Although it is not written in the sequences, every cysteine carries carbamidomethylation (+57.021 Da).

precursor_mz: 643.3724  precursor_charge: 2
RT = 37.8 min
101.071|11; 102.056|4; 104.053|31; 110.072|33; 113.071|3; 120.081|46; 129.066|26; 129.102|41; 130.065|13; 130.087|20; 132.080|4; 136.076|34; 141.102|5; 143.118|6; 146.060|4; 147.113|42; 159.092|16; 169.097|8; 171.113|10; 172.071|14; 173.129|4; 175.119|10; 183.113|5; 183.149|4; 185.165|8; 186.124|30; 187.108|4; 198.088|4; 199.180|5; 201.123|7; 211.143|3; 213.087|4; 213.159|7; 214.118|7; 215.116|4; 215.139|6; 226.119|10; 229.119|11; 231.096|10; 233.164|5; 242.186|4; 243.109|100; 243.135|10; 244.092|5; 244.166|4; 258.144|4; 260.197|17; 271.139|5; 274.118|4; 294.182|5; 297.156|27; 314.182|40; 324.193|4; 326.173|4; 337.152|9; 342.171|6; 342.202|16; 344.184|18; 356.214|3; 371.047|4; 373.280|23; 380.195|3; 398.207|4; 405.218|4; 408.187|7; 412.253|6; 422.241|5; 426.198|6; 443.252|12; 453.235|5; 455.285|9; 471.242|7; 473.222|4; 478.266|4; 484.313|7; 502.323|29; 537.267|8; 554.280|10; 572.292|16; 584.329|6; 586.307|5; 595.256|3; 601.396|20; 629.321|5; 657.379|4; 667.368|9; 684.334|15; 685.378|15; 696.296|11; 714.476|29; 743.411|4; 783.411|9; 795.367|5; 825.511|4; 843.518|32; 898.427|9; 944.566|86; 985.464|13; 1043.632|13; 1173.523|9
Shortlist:
#1 AGNVTELVELLK (99%)
Modifications: none
Formula: C57H100N14O19
Monoisotopic mass: 1284.7289 Da
Precursor mass error: +1.0 ppm
Intensity explained: 46%
Cleavages seen: 10 of 11
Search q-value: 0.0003
Order taken from the database: A1-G2
Marked peaks:
a2	101.071
immonium E	102.056
b2	129.066
y1-H2O	129.102
y1-NH3	130.087
y1	147.113
a3	215.116
y2-H2O	242.186
b3	243.109
y2	260.197
GNV internal	271.139
ELV-H2O internal	324.193
TEL-H2O internal	326.173
ELV internal	342.202
TEL internal	344.184
y3	373.280
b5-NH3	426.198
VTEL internal	443.252
LVEL internal	455.285
ELVE internal	471.242
y4-H2O	484.313
y4	502.323
y5	601.396
y6	714.476
y7-H2O	825.511
y7	843.518
y8	944.566
y9	1043.632
Apparently also in the isolation window: LGMSDVFDQFK/2 at m/z 643.81, with b2 171.113, y2 294.182, y3 422.241, y4 537.267, y5 684.334, y7 898.427, y8 985.464, y10 1173.523

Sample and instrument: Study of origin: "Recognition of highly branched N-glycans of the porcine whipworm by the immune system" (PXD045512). Species of origin: Trichuris suis. Digestion: trypsin. MS used: Q Exactive.